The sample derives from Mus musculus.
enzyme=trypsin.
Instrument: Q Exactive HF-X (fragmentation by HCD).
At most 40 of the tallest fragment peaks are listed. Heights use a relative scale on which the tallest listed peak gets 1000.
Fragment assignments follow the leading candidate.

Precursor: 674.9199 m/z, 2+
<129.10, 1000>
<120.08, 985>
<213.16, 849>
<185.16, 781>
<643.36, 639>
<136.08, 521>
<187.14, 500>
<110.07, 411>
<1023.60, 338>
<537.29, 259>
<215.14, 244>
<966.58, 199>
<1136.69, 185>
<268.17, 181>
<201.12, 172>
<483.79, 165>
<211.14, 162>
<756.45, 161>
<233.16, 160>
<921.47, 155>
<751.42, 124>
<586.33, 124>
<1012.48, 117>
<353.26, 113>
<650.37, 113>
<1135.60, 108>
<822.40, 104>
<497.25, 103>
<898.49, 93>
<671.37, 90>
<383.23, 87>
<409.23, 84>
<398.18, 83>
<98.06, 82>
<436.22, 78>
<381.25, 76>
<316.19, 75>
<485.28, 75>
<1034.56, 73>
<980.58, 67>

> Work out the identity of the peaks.
y1-H2O 129.10; b2 213.16; a2 185.16; y5 643.36; Y immonium 136.08; H immonium 110.07; y9 1023.60; y8 966.58; y10 1136.69; int(LGP) 268.17; y8²⁺ 483.79; int(PL) 211.14; y6 756.45; int(PYHV) 497.25; int(PYH) 398.18; int(LLGP) 381.25

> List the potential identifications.
VLLGPLLPYHVK (99%)

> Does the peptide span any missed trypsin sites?
The peptide contains none.

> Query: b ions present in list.
b2.